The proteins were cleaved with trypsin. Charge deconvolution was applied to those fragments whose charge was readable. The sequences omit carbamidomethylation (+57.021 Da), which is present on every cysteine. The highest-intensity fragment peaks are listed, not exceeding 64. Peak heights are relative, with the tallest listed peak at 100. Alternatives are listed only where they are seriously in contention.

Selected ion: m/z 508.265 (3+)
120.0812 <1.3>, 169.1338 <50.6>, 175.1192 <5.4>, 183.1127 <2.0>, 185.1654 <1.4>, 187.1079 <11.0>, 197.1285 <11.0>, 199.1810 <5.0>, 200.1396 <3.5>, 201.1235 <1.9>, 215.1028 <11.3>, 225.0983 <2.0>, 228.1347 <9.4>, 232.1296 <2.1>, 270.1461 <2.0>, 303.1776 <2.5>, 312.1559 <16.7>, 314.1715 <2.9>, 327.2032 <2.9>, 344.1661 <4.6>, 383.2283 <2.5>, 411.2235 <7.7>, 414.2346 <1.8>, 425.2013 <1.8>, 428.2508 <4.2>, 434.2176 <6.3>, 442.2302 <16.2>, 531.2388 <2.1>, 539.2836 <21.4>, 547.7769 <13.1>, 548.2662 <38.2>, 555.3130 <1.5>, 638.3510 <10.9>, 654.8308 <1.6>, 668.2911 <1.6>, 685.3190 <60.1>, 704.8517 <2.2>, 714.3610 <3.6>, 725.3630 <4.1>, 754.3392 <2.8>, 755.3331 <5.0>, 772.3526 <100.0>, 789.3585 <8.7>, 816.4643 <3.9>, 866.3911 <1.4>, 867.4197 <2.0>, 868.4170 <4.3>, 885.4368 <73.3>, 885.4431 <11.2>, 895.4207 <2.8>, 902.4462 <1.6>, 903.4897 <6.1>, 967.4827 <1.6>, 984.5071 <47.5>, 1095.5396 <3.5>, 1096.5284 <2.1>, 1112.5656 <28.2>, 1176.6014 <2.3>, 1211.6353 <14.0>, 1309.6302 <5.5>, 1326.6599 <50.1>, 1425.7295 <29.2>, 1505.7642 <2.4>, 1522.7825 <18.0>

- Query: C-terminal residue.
  Arginine (R)

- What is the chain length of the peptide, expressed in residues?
  Residue count: 13.

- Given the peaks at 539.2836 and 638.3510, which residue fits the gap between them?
  Here the gap is 99.0674, a match for valine (V) with its residue mass of 99.0684.

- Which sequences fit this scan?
  PVDVQVISHNMQR
Estimated confidence: 99%

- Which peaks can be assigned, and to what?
  169.1338 -> a(2)+, 175.1192 -> y(1)+, 183.1127 -> internal IS-H2O, 187.1079 -> internal VD-CO, 197.1285 -> b(2)+, 200.1396 -> internal VQ-CO, 201.1235 -> internal IS, 215.1028 -> internal VD, 225.0983 -> internal SH, 228.1347 -> internal VQ, 303.1776 -> y(2)+, 312.1559 -> b(3)+, 314.1715 -> internal VDV, 327.2032 -> internal VQV, 383.2283 -> a(4)+, 411.2235 -> b(4)+, 428.2508 -> internal QVIS, 434.2176 -> y(3)+, 442.2302 -> internal VDVQ, 531.2388 -> y(4)-NH3+, 539.2836 -> b(5)+, 547.7769 -> y(9)-H2O++, 548.2662 -> y(4)+, 638.3510 -> b(6)+, 654.8308 -> y(11)-H2O++, 668.2911 -> y(5)-NH3+, 685.3190 -> y(5)+, 704.8517 -> y(12)-NH3++, 754.3392 -> y(6)-H2O+, 755.3331 -> y(6)-NH3+, 772.3526 -> y(6)+, 867.4197 -> y(7)-H2O+, 868.4170 -> y(7)-NH3+, 885.4368 -> y(7)+, 967.4827 -> y(8)-NH3+, 984.5071 -> y(8)+, 1095.5396 -> y(9)-NH3+, 1112.5656 -> y(9)+, 1211.6353 -> y(10)+, 1309.6302 -> y(11)-NH3+, 1326.6599 -> y(11)+, 1425.7295 -> y(12)+, 1522.7825 -> p+